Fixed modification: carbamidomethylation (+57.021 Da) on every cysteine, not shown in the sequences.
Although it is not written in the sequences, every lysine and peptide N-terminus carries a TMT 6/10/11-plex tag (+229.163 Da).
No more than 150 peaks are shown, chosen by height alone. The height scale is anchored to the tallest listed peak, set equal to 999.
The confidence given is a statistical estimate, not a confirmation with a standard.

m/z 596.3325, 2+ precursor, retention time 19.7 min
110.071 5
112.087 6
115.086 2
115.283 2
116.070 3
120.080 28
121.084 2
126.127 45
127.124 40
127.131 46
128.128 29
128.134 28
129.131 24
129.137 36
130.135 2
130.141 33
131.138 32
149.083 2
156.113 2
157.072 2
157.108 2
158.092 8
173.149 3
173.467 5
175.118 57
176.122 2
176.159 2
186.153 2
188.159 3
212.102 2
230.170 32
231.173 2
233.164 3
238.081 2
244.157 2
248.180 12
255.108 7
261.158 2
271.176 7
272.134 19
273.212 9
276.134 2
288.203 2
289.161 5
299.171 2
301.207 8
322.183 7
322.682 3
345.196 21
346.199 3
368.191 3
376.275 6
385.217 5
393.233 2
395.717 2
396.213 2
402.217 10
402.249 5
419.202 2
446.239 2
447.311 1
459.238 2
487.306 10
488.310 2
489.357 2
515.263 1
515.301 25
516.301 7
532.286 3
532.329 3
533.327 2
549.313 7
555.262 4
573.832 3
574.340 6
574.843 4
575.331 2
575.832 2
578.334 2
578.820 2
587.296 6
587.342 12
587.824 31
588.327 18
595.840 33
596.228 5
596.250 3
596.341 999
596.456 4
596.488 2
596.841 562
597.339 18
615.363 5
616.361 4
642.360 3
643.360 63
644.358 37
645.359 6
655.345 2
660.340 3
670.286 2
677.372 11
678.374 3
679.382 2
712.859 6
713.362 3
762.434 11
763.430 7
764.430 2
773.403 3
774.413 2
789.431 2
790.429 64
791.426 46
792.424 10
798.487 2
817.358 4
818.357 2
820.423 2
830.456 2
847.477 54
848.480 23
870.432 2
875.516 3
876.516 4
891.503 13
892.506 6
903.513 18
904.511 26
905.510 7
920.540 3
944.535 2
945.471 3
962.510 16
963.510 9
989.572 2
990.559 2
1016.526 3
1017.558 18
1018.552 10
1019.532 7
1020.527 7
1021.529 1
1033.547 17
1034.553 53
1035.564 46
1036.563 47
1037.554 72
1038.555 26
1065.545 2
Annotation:
175.118 y1 +R
289.161 y2 +N
402.249 y3 +I
549.313 y4 +F
677.372 y5 +Q
847.477 y7 +GI
345.196 b1 +D
402.217 b2 +G
515.301 b3 +I
643.360 b4 +Q
790.429 b5 +F
903.513 b6 +I
1017.558 b7 +N
157.108 y1-18
158.092 y1-17
272.134 y2-17
385.217 y3-17
532.286 y4-17
660.340 y5-17
830.456 y7-17
773.403 b5-17
487.306 a3
615.363 a4
762.434 a5
875.516 a6
587.824 parent-17^2
596.341 parent^2
233.164 int(FI-28)
261.158 int(FI)
276.134 int(QF)
299.171 int(GIQ)
446.239 int(GIQF)
112.087 immonium R-17
120.080 immonium F
230.170 cleaved tag
126.127 reporter ion
127.124 reporter ion
127.131 reporter ion
128.128 reporter ion
128.134 reporter ion
129.131 reporter ion
129.137 reporter ion
130.135 reporter ion
130.141 reporter ion
131.138 reporter ion
121.084 immonium F+i
176.122 y1+i
231.173 cleaved tag+i
346.199 b1+i
488.310 a3+i
516.301 b3+i
588.327 parent-17^2+i
596.841 parent^2+i
597.339 parent^2+2i
644.358 b4+i
645.359 b4+2i
678.374 y5+i
679.382 y5+2i
763.430 a5+i
764.430 a5+2i
774.413 b5-17+i
791.426 b5+i
792.424 b5+2i
848.480 y7+i
Best match: DGIQFINR (prob. 0.90)
Molecular formula: C50[13C]4H87N14[15N]O15
Calculated monoisotopic mass: 1190.6611 Da
Mass error: -8.9 ppm
Source protein: Uncharacterized protein (CTHT_0061700, G0SFD9)
Location: 18-25
Species: Chaetomium thermophilum
Precursor neutral mass: 1190.650 Da

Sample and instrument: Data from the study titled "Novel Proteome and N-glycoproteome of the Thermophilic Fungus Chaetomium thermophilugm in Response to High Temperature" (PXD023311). The sample under study is from Thermochaetoides thermophila. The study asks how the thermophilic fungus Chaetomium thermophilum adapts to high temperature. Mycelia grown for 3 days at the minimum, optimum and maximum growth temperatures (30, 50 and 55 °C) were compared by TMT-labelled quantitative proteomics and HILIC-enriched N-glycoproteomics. Proteins were subjected to digestion with trypsin. The spectra come from Q Exactive Plus, and fragmentation was by HCD.